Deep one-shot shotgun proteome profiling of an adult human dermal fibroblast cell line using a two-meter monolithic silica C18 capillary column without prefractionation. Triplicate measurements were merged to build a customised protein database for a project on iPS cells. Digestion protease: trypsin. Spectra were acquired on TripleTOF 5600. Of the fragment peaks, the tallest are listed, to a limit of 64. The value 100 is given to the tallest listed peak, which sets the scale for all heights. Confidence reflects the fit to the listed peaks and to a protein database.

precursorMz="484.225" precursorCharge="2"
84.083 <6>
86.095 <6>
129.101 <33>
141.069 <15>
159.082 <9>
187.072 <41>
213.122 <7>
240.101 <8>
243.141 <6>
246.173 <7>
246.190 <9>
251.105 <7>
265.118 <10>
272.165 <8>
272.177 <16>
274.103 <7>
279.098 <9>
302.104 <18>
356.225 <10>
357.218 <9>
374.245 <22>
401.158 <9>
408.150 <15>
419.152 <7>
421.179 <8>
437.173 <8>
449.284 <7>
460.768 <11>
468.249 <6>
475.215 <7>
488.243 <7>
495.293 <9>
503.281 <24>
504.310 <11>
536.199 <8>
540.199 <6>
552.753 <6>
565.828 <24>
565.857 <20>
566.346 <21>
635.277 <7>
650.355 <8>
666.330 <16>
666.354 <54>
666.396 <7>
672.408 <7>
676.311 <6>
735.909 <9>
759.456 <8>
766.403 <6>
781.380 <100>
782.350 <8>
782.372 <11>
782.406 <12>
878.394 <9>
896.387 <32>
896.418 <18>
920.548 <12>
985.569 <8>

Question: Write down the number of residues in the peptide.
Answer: Length: 8 residues.

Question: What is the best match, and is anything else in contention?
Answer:
1. ADDYEQVK, probability 99%

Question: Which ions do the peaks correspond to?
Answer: y3 374.25 | y4 503.28 | y5 666.35 | y6 781.38 | y7 896.39 | b2 187.07 | b3 302.10 | y3-NH3 357.22 | y4-H2O^2 243.14 | y7-H2O 878.39 | a3 274.10 | precursor-H2O^2 475.22 | int DY-CO 251.11 | int DY 279.10 | int YEQ 421.18 | imm(K-NH3) 84.08

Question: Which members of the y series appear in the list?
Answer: y3, y4, y5, y6 and y7.

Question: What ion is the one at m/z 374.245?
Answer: Peak m/z 374.245 -> y3: the last 3 residues (QVK), charge 1+.